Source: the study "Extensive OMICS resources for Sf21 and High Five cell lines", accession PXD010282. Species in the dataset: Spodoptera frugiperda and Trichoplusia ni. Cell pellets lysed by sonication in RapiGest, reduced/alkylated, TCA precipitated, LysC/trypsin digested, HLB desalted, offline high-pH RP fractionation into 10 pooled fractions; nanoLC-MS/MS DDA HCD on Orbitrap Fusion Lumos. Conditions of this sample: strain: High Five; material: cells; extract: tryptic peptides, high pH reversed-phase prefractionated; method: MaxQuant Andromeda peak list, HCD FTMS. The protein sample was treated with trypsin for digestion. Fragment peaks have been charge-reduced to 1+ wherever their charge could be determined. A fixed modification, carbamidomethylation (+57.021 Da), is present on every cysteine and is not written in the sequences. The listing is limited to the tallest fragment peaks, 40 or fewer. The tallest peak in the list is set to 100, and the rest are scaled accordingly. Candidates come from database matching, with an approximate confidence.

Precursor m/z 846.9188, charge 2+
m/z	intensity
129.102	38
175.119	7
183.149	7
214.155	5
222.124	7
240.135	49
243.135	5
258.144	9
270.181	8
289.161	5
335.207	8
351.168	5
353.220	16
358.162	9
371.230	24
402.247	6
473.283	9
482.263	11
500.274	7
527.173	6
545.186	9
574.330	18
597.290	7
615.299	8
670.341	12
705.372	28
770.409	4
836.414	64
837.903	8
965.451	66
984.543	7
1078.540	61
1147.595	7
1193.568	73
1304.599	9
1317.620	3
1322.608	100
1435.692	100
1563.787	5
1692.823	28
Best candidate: EKLEDLEMMTALNR
Estimated confidence: 0.99
Mass error: +0.5 ppm | Cleavages seen: 13 of 13 | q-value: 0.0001 | Neutral mass: 1691.823 Da | Order not fixed by the main ion series: none
Annotated peaks:
ion	m/z
y1	175.119
b2-H2O	240.135
internal-LE	243.135
b2	258.144
y2	289.161
b3-H2O	353.220
internal-LED	358.162
b3	371.230
y3	402.247
y4	473.283
b4-H2O	482.263
b4	500.274
y5	574.330
y10^2	597.290
b5	615.299
y6	705.372
y7	836.414
y8	965.451
y9	1078.540
y10	1193.568
y11-H2O	1304.599
y11	1322.608
y12	1435.692
y13	1563.787
prec	1692.823